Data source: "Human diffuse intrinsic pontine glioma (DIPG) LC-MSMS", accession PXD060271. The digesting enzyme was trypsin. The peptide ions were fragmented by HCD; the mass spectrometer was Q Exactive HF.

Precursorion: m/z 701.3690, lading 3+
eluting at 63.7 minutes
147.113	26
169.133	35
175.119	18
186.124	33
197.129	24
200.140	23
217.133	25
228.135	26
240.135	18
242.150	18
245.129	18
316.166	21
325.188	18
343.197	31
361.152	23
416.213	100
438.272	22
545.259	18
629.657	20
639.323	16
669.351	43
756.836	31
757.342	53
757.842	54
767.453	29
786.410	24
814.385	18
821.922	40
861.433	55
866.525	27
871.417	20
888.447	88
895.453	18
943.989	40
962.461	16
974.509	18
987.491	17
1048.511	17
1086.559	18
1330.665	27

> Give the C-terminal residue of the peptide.
K = lysine.

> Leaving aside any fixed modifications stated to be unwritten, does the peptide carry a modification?
No modifications to list.

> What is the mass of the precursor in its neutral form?
2101.085 Da, obtained as 3 × (m/z − 1.00728).

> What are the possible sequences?
KSPFAAAVGQEKPVFEPGDK
Probability: 99%
Alternatives: none found

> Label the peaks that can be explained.
147.113 = y1; 416.213 = y4; 545.259 = y5; 888.447 = y8; 1330.665 = y12; 786.410 = y15^2+; 821.922 = y16^2+; 895.453 = y17^2+; 943.989 = y18^2+; 629.657 = y18^3+; 987.491 = y19^2+; 1086.559 = b11; 871.417 = y8-NH3; 228.135 = int(AVG); 242.150 = int(AAV); 316.166 = int(PFA)